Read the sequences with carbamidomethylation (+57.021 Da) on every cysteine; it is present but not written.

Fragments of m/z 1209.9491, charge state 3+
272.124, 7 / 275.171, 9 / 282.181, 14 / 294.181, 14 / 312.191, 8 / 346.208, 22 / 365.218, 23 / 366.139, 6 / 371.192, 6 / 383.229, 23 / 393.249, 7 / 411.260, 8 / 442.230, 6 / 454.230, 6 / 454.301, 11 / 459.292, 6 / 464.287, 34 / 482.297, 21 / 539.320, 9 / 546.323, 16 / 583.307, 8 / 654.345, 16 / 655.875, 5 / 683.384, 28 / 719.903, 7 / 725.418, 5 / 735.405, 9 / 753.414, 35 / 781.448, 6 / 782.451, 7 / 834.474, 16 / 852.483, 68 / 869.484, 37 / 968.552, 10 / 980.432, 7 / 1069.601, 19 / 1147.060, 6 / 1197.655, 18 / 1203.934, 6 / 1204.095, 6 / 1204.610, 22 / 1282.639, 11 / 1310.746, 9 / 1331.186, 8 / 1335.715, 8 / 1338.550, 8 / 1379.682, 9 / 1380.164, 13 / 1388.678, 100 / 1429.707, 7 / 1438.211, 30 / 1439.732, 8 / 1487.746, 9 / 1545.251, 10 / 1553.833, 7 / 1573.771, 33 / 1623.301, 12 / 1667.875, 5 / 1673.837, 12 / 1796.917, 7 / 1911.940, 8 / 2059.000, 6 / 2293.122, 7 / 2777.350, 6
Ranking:
* APITVGDVVPDGTISFFDENDQLQTVSVHSIAAGK [very strong]
Elemental formula: C160H251N41O55
Calculated monoisotopic mass: 3626.8104 Da
Matched intensity: 92%
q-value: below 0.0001
Neutral mass: 3626.825 Da
Residues the ladder does not order: A1-I3, P10-D11, G12-I14, S15-F16, A33-K35
Fragment annotation:
272.124, 7 [int VGD] / 275.171, 9 [y3] / 282.181, 14 [b3] / 294.181, 14 [int PIT-H2O] / 312.191, 8 [int PIT] / 346.208, 22 [y4] / 365.218, 23 [b4-H2O] / 366.139, 6 [?] / 371.192, 6 [int VGDV] / 383.229, 23 [b4] / 393.249, 7 [?] / 411.260, 8 [int PITV] / 442.230, 6 [?] / 454.230, 6 [?] / 454.301, 11 [a5] / 459.292, 6 [y5] / 464.287, 34 [b5-H2O] / 482.297, 21 [b5] / 539.320, 9 [b6] / 546.323, 16 [y6] / 583.307, 8 [int PITVGD] / 654.345, 16 [b7] / 655.875, 5 [y13 2+] / 683.384, 28 [y7] / 719.903, 7 [y14 2+] / 725.418, 5 [a8] / 735.405, 9 [b8-H2O] / 753.414, 35 [b8] / 781.448, 6 [?] / 782.451, 7 [y8] / 834.474, 16 [b9-H2O] / 852.483, 68 [b9] / 869.484, 37 [y9] / 968.552, 10 [y10] / 980.432, 7 [?] / 1069.601, 19 [y11] / 1147.060, 6 [y21 2+] / 1197.655, 18 [y12] / 1203.934, 6 [prec-H2O 3+] / 1204.095, 6 [?] / 1204.610, 22 [b13-H2O] / 1282.639, 11 [y24 2+] / 1310.746, 9 [y13] / 1331.186, 8 [?] / 1335.715, 8 [b14] / 1338.550, 8 [?] / 1379.682, 9 [y26-H2O 2+] / 1380.164, 13 [y26-NH3 2+] / 1388.678, 100 [y26 2+] / 1429.707, 7 [y27-NH3 2+] / 1438.211, 30 [y27 2+] / 1439.732, 8 [?] / 1487.746, 9 [y28 2+] / 1545.251, 10 [y29 2+] / 1553.833, 7 [y15] / 1573.771, 33 [y30 2+] / 1623.301, 12 [y31 2+] / 1667.875, 5 [y16] / 1673.837, 12 [y32 2+] / 1796.917, 7 [y17] / 1911.940, 8 [y18] / 2059.000, 6 [y19] / 2293.122, 7 [y21] / 2777.350, 6 [?]

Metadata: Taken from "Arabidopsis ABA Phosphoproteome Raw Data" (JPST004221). Source species: Arabidopsis thaliana. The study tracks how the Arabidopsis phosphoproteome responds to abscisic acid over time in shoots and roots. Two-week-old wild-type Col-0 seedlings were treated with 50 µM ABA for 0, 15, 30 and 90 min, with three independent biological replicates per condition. Sample conditions: strain: Col-0; genotype: wild type; material: shoot; treatment: abscisic acid (ABA); dose: 50 µM; time: 90 min; extract: phosphopeptide enrichment (HAMMOC). The proteins underwent trypsin digestion. The mass spectrometer used was Q Exactive, with HCD as the fragmentation method.